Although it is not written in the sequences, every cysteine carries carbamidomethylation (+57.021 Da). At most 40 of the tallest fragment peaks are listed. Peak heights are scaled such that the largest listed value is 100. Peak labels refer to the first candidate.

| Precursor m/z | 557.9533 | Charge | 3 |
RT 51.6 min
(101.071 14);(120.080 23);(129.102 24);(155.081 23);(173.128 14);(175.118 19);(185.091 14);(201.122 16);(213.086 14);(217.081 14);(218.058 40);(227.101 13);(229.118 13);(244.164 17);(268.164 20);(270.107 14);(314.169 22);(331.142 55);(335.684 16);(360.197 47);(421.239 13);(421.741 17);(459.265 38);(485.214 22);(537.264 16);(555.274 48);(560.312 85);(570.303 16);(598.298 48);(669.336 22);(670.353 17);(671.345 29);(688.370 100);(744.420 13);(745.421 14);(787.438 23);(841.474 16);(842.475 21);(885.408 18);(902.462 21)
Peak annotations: 101.071 -> immonium Q, 155.081 -> internal PG, 173.128 -> internal TV-CO, 175.118 -> y1, 201.122 -> internal TV, 217.081 -> internal TD, 218.058 -> b2, 268.164 -> internal GLP, 331.142 -> b3, 335.684 -> y6-H2O^2, 360.197 -> y3, 459.265 -> y4, 485.214 -> b5, 555.274 -> internal PGLATD, 560.312 -> y5, 570.303 -> a6, 598.298 -> b6, 669.336 -> b7, 670.353 -> y6-H2O, 671.345 -> y6-NH3, 688.370 -> y6, 787.438 -> y7, 885.408 -> b9, 902.462 -> y8
Candidate peptides:
1. CGLPGLATDVQTVANR - firm
PTMs: only the fixed ones; Backbone bonds with an ion: 12 of 15; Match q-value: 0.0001; From protein: Proteasome subunit beta (LOC116295665, A0A6P8HVM2); Residues: 51-66; Cleavage: one end was not made by the enzyme

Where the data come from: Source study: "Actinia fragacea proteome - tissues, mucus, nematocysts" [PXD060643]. Origin (species): Actinia fragacea. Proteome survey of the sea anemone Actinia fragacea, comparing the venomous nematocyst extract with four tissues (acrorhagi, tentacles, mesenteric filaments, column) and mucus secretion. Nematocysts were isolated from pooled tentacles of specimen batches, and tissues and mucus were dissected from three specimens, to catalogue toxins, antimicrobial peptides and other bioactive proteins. The sample: extract: SDT buffer protein extract, trypsin digest. For digestion, trypsin was used. For these measurements the instrument was Q Exactive HF and fragmentation was done by HCD.